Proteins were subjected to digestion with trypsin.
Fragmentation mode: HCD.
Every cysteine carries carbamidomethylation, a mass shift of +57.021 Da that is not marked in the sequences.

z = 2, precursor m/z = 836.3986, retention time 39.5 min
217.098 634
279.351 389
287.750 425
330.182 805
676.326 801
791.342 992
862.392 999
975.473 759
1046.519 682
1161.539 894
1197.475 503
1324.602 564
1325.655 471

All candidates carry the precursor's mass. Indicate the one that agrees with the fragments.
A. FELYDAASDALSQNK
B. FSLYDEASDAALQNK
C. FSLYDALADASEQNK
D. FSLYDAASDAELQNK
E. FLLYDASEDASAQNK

The answer is C, FSLYDALADASEQNK.

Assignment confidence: 99%
Marked peaks: 217.098 -> b2-18, 330.182 -> b3-18, 676.326 -> y6, 862.392 -> y8, 975.473 -> y9, 1046.519 -> y10, 1161.539 -> y11, 1324.602 -> y12